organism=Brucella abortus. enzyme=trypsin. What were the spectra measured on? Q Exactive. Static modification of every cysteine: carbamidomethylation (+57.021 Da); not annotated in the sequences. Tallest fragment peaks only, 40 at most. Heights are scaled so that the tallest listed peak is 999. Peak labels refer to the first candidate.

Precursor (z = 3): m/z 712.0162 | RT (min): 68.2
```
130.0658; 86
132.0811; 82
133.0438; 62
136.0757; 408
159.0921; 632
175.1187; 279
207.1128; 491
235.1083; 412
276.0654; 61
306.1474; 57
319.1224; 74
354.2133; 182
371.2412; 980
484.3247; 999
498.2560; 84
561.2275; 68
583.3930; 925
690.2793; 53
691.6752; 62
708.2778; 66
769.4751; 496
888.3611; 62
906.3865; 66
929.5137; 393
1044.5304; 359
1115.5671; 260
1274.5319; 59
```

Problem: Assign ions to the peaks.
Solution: 175.1187 = y1; 371.2412 = y3; 484.3247 = y4; 583.3930 = y5; 769.4751 = y6; 1044.5304 = y8; 1115.5671 = y9; 235.1083 = b2; 306.1474 = b3; 708.2778 = b7; 906.3865 = b9; 354.2133 = y3-NH3; 561.2275 = b6-H2O; 690.2793 = b7-H2O; 207.1128 = a2; 276.0654 = DC internal; 498.2560 = PTLAD internal; 133.0438 = imm C(cam); 136.0757 = imm Y; 159.0921 = imm W

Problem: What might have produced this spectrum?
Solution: AYATGDEPTLADCWVLPVR, almost certain

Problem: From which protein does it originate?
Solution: Glutathione S-transferase family protein (BruAb1_0852, Q57DR6), residues 143 to 161.